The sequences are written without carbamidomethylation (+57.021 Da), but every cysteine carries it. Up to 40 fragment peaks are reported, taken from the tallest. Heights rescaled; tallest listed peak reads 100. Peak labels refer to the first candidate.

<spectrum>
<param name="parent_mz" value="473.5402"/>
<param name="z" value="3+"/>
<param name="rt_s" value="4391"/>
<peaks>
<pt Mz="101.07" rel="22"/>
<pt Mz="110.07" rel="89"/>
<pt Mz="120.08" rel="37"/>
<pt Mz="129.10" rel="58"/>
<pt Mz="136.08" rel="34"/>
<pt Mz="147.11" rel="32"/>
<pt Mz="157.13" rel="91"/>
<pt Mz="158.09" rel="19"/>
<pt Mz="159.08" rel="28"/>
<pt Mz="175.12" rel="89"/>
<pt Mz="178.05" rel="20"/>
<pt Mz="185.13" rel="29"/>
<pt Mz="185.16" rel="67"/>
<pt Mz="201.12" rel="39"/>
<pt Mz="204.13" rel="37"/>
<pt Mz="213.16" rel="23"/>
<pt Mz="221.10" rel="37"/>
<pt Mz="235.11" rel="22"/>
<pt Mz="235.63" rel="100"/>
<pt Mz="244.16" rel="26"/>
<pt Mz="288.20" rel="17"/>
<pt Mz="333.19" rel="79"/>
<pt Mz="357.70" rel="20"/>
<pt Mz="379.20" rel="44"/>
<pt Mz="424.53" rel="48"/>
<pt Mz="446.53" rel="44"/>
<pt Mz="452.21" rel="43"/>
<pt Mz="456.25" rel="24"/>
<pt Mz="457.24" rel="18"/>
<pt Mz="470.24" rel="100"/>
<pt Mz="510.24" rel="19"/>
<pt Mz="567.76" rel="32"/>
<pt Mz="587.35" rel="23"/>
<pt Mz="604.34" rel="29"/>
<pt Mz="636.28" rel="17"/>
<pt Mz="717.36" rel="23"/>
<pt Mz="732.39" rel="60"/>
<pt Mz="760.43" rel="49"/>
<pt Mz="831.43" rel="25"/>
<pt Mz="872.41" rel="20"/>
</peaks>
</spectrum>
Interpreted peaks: 175.12 (y1 +R), 333.19 (y3 +AS), 470.24 (y4 +H), 235.63 (y4 2+), 379.20 (y7 2+ +SSI), 872.41 (y8 +D), 510.24 (y9 2+ +F), 567.76 (y10 2+ +D), 636.28 (y11 2+ +H), 424.53 (y11 3+), 158.09 (y1-NH3), 221.10 (b2-CH4SO), 452.21 (precursor-CH4SO 3+), 110.07 (Imm-H), 120.08 (Imm-F)
Candidate: M[Oxidation]HDFDSSIHASR - 0.99
Calculated monoisotopic mass: 1417.6045 Da | Share of listed intensity explained: 47% | Bonds covered: 8 of 11 | Observed mass: 1417.599 Da | Order taken from the database: S6-I8, A10-S11

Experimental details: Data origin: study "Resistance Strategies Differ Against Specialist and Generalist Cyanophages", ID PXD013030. Experimental condition: organism: Synechococcus; treatment: cyanophage infection. The proteins were cleaved with trypsin. Mass spectrometer: Q Exactive. Fragmentation method: HCD.